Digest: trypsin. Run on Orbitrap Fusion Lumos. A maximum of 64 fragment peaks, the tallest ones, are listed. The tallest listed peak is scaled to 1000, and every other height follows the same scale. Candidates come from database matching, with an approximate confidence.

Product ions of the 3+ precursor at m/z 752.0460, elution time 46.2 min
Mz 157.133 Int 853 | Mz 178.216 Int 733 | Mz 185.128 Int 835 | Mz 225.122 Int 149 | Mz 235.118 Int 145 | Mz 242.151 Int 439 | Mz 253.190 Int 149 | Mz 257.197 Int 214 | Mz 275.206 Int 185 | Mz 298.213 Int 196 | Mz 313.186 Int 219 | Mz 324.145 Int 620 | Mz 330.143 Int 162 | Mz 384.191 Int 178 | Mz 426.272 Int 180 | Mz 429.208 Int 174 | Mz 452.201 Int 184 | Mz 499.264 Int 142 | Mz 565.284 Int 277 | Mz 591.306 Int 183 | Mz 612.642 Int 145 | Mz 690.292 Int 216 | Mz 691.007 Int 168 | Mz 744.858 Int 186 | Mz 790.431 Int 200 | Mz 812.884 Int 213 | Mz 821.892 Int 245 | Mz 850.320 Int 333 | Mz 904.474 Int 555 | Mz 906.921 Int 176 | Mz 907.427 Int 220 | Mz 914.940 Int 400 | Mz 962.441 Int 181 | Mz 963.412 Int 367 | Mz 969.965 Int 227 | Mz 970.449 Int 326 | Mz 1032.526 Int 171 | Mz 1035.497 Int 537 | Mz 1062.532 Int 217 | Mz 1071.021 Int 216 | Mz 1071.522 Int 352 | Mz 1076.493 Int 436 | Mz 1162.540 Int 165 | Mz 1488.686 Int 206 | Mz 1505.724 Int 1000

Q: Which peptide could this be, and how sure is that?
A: LALQWHPDNFQNEEEKKK, very strong, 99%

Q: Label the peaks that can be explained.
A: 1505.72: y12; 157.13: a2; 185.13: b2; 324.15: internal-WH; 904.47: y7; 1035.50: y16++; 242.15: internal-LQ; 914.94: y14++; 1071.52: y17++ isotope; 970.45: y15-NH3++; 565.28: internal-LQWH; 821.89: y13++; 969.97: y15-H2O++; 313.19: internal-ALQ; 1071.02: y17++; 257.20: y2-H2O; 812.88: y13-H2O++; 1488.69: y12-NH3; 790.43: y6; 298.21: b3; 744.86: y12-NH3++; 275.21: y2; 452.20: internal-QWH; 426.27: b4; 1032.53: y8; 235.12: internal-HP; 499.26: internal-ALQW

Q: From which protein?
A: DnaJ homolog subfamily C member 3 (DNAJC3, Q13217), residues 417 to 434.

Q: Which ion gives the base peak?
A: The signal at m/z 1505.724 corresponds to y12, namely the last 12 residues (PDNFQNEEEKKK), charge 1+.

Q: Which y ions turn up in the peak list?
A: y2, y6, y7, y8, y12, y13, y14, y16 and y17.

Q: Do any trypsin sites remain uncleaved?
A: Yes: after K16 and K17 (2 in all).